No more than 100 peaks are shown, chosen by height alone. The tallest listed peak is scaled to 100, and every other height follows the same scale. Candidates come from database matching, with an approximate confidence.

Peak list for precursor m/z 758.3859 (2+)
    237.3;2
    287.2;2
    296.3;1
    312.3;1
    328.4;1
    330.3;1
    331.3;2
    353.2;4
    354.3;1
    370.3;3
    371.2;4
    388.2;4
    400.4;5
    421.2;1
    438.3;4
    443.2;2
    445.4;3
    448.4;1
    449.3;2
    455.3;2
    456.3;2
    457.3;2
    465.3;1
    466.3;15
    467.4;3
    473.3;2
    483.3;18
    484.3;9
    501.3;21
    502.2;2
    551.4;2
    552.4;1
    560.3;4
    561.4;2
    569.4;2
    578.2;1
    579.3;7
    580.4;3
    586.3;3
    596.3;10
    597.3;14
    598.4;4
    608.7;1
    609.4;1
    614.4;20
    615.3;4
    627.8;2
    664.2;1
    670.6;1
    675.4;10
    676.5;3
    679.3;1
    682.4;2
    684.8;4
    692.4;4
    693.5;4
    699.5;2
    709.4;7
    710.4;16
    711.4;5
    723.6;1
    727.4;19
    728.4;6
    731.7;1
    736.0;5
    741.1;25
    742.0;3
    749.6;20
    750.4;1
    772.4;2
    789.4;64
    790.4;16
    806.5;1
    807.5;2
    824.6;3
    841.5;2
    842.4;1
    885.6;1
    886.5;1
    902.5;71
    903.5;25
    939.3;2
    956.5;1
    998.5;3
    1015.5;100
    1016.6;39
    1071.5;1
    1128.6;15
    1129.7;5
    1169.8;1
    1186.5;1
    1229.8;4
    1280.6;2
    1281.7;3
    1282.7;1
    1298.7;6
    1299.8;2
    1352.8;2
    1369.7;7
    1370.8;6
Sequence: GNDTIIINDDNLAK
Match probability: 99%
Modified residues: none; Elemental formula: C63H106N18O25; Calculated mass: 1514.7577 Da; Mass error: -0.3 ppm; Intensity explained: 78%; Backbone bonds with an ion: 10 of 13; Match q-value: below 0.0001; Measured neutral mass: 1514.757 Da; Residues the ladder does not order: G1-D3, N11-L12
Marked peaks:
445.4	y4
560.3	y5 +D
675.4	y6 +D
789.4	y7 +N
902.5	y8 +I
1015.5	y9 +I
1128.6	y10 +I
1229.8	y11 +T
388.2	b4
501.3	b5 +I
614.4	b6 +I
727.4	b7 +I
1298.7	b12
1369.7	b13 +A
772.4	y7-NH3
998.5	y9-NH3
370.3	b4-H2O
371.2	b4-NH3
483.3	b5-H2O
596.3	b6-H2O
597.3	b6-NH3
709.4	b7-H2O
710.4	b7-NH3
1281.7	b12-NH3
1352.8	b13-NH3
473.3	a5
586.3	a6
699.5	a7
749.6	parent-H2O^2+
502.2	b5 iso1
598.4	b6-NH3 iso1
676.5	y6 iso1
711.4	b7-NH3 iso1
728.4	b7 iso1
790.4	y7 iso1
903.5	y8 iso1
1016.6	y9 iso1
1129.7	y10 iso1
1282.7	b12-NH3 iso1
1299.8	b12 iso1
1370.8	b13 iso1

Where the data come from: The study's record names Bathymodiolus thermophilus and Bathymodiolus azoricus. Experimental condition: material: gill tissue. Enzyme: trypsin. Expect fragment mass errors of up to 0.5 m/z.